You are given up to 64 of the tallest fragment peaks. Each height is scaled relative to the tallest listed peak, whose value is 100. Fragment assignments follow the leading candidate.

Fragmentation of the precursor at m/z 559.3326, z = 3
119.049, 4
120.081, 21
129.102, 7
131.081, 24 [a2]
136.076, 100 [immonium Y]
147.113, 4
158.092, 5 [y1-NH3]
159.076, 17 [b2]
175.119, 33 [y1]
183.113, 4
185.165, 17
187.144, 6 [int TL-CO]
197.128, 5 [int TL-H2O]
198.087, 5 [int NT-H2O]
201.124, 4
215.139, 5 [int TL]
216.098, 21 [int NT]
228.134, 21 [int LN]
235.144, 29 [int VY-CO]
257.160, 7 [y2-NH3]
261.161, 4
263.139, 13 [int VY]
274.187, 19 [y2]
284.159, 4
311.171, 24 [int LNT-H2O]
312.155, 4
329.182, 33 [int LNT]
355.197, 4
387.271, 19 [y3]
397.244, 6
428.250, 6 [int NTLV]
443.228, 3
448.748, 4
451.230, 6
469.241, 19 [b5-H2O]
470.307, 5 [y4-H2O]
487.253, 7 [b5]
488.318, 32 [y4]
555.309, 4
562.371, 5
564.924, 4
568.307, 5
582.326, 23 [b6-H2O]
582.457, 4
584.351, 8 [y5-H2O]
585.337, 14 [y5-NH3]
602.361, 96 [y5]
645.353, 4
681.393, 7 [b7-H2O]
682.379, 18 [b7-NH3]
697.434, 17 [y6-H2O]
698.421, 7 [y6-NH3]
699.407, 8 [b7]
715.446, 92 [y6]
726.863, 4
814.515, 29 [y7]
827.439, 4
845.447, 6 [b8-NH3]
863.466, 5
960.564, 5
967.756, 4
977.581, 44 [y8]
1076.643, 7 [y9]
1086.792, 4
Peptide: SALNTLVYVLNTIVR
Match confidence: high
Precursor error: +5.4 ppm
Matched intensity: 85%
Bond coverage: 11 of 14
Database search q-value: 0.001
Measured neutral mass: 1674.976 Da

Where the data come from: Proteolytic enzyme: trypsin. Recorded with HCD fragmentation (instrument: Q Exactive).